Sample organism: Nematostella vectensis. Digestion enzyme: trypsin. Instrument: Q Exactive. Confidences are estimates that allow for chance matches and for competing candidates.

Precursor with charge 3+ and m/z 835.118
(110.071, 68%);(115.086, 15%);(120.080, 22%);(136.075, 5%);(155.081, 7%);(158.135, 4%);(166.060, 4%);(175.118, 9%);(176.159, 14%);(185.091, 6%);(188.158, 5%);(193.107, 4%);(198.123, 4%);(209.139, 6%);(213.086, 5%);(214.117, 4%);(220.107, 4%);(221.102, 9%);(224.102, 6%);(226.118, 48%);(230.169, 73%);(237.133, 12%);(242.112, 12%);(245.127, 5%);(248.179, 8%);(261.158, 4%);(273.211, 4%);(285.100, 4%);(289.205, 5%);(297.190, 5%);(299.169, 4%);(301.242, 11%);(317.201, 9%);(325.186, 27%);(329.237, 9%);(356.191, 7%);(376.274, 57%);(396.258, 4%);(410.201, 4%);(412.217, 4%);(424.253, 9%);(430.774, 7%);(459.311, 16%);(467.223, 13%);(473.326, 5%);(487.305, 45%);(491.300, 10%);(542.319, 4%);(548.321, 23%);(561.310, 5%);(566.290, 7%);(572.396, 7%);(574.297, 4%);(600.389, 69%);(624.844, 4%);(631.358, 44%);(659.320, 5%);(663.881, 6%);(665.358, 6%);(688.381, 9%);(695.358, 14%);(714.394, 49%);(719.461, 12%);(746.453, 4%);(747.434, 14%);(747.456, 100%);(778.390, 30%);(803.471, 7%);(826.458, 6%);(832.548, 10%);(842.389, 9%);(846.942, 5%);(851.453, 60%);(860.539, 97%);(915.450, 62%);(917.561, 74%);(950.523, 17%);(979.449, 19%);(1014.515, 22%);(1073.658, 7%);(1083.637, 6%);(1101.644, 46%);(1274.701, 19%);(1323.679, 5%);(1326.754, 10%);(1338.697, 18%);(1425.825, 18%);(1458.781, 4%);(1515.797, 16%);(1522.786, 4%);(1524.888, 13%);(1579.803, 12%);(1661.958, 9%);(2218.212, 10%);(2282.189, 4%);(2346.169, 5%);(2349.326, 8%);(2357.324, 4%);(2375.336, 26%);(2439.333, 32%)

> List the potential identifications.
[TMT6plex]-SGIIFIGPSPQVVHM[Oxidation]M[Oxidation]GDK[TMT6plex], 0.99

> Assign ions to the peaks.
110.071 → H immonium
120.080 → F immonium
155.081 → internal-GP
185.091 → internal-PS
198.123 → internal-PQ-CO
209.139 → internal-VH-CO
224.102 → internal-GPS-H2O
226.118 → internal-PQ
230.169 → cleaved tag
237.133 → internal-VH
242.112 → internal-GPS
261.158 → internal-IF
285.100 → internal-HM[Oxidation]
289.205 → a1
317.201 → b1
325.186 → internal-PQV
376.274 → y1
410.201 → internal-PSPQ
412.217 → internal-SPQV
424.253 → internal-PQVV
459.311 → a3
487.305 → b3
491.300 → y2
548.321 → y3
561.310 → internal-PQVVH
572.396 → a4
600.389 → b4
631.358 → y4-CH4SO
695.358 → y4
719.461 → a5
747.456 → b5
778.390 → y5-CH4SO
832.548 → a6
842.389 → y5
860.539 → b6
915.450 → y6-CH4SO
917.561 → b7
979.449 → y6
1014.515 → y7-CH4SO
1083.637 → b9-H2O
1101.644 → b9
1326.754 → b11
1338.697 → y10-CH4SO
1425.825 → b12
1522.786 → y12-CH4SO
1524.888 → b13
1579.803 → y13-CH4SO
1661.958 → b14

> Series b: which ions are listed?
b1, b3, b4, b5, b6, b7, b9, b11, b12, b13 and b14.

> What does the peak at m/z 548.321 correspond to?
That peak, m/z 548.321, is y3: the last 3 residues (GDK), charge 1+.

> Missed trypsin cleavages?
Count: 0.

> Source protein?
Pyruvate carboxylase (NEMVEDRAFT_v1g159334, A7RIZ0), residues 94 to 112.